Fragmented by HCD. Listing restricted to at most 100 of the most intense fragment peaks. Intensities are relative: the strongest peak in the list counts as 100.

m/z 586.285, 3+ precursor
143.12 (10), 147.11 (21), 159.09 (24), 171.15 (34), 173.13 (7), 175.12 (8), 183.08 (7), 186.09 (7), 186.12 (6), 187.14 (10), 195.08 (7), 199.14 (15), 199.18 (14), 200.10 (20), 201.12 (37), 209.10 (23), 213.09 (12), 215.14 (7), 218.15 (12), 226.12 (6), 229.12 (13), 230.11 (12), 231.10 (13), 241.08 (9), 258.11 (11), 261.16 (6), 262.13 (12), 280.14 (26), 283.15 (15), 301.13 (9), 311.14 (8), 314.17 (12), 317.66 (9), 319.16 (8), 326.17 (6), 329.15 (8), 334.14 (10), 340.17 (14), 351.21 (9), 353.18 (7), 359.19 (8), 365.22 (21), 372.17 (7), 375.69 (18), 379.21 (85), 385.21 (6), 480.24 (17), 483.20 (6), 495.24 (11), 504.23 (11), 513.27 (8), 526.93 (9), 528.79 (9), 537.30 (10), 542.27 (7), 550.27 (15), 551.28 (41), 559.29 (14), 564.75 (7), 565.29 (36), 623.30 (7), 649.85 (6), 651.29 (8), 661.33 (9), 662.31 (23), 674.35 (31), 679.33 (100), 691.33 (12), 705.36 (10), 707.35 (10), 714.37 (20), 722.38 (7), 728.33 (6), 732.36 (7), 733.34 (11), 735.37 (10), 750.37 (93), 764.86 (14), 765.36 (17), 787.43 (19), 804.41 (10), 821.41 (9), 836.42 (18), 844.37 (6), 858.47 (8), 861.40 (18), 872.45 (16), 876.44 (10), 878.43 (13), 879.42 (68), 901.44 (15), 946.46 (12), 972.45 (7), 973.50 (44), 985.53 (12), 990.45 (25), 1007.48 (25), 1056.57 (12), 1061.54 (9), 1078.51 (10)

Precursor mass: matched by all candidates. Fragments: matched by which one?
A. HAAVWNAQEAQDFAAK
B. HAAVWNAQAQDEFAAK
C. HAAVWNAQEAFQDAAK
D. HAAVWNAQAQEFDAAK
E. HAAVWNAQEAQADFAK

It's E: HAAVWNAQEAQADFAK.

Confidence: confident
Peak assignments: {"y1": 147.11, "y2": 218.15, "y3": 365.22, "y4": 480.24, "y5": 551.28, "y8": 879.42, "b2": 209.10, "b3": 280.14, "b4": 379.21, "b5": 565.29, "b5++": 283.15, "b6": 679.33, "b6++": 340.17, "b7": 750.37, "b7++": 375.69, "b8": 878.43, "b9": 1007.48, "b9++": 504.23, "b10": 1078.51, "y2-NH3": 201.12, "b3-H2O": 262.13, "b7-H2O": 732.36, "b7-NH3": 733.34, "b8-NH3": 861.40, "b9-NH3": 990.45, "b9-H2O++": 495.24, "a4": 351.21, "a5": 537.30, "int(NA)": 186.09, "int(AQ)": 200.10, "int(QE-CO)": 230.11, "int(QE)": 258.11, "int(WN)": 301.13, "int(AQE-H2O)": 311.14, "int(AQE)": 329.15, "int(ADF)": 334.14, "int(WNA)": 372.17, "imm. W": 159.09}